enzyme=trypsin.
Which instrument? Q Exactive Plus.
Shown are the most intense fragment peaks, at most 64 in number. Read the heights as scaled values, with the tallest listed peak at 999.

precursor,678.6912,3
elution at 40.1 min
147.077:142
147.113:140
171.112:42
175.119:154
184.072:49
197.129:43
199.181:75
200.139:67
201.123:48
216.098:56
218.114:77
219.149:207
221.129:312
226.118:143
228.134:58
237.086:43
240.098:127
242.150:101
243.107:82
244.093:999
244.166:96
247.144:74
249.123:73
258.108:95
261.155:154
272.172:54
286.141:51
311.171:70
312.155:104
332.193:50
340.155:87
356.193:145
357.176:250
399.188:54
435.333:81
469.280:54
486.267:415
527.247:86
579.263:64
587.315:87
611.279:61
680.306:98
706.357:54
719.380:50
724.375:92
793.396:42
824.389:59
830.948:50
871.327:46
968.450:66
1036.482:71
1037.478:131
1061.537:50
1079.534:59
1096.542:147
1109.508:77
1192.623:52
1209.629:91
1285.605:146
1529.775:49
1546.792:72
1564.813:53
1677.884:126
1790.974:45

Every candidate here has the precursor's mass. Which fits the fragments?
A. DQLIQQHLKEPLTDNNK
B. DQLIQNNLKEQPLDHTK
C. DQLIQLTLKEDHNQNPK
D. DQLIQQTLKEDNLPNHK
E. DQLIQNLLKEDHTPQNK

E
The b and y ions that match come to 7 for A, 6 for B, 8 for C, 6 for D and 13 for E.

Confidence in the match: very high
Annotation: y1 (147.113), NL-CO internal (200.139), a2 (216.098), PQ internal (226.118), NL internal (228.134), QL internal (242.150), QN internal (243.107), b2 (244.093), y2 (261.155), b3-NH3 (340.155), IQN internal (356.193), b3 (357.176), LIQN internal (469.280), y4 (486.267), y5 (587.315), y6-H2O (706.357), y6 (724.375), y14-NH3 2+ (830.948), y8 (968.450), y9 (1096.542), y10 (1209.629), y13-H2O (1546.792), y13 (1564.813), y14 (1677.884), y15 (1790.974)